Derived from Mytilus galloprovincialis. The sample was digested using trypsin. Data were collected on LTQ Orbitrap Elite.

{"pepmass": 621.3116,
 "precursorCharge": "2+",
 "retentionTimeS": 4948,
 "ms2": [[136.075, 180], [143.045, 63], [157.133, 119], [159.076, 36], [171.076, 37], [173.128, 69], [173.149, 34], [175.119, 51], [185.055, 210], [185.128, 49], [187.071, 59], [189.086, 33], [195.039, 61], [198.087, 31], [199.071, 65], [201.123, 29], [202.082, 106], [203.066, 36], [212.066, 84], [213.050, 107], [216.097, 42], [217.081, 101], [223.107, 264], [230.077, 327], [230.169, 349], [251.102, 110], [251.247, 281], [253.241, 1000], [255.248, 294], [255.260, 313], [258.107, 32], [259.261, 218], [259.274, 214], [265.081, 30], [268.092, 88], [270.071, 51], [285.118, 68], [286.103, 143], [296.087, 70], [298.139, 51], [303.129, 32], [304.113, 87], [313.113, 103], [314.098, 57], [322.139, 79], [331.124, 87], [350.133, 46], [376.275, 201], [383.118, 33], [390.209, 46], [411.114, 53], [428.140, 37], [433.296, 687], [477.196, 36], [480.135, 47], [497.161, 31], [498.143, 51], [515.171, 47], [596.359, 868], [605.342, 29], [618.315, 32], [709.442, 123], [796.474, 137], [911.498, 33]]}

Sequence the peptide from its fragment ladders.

With a charge of 2+, the precursor at m/z 621.3116 amounts to 1240.609 Da as a neutral molecule.

y ladder as read from the C-terminus, with water plus a proton (19.018) as the base:
y1 376.275: +357.257 = K(+229.16)
y2 433.296: +57.021 = G
y3 596.359: +163.063 = Y
y4 709.442: +113.083 = L/I
y5 796.474: +87.032 = S
y6 911.498: +115.024 = D
Remainder from the last y ion to MH+: 330.12 = a gap (residues unknown)

b ladder from the N-terminus, baseline proton = 1.007:
b2 230.077: +229.070 = a gap (could be D + N, in either order)
b3 331.124: +101.047 = T

From these steps alone: {229.070}TDSLYGK(+229.16). I and L are not distinguished.

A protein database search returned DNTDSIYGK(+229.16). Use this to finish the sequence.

229.070 Da is DN, whose residues add up to 229.070.
Its calculated mass is 1240.614 Da, and the precursor gives 1240.609.

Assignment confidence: confident
Peak assignments: [(136.075, "immonium Y"), (202.082, "a2"), (212.066, "b2-H2O"), (213.050, "b2-NH3"), (230.077, "b2"), (230.169, "whole tag"), (286.103, "int(TDS-H2O)"), (303.129, "a3"), (304.113, "int(TDS)"), (313.113, "b3-H2O"), (314.098, "b3-NH3"), (331.124, "b3"), (376.275, "y1"), (428.140, "b4-H2O"), (433.296, "y2"), (515.171, "b5-H2O"), (596.359, "y3"), (709.442, "y4"), (796.474, "y5"), (911.498, "y6")]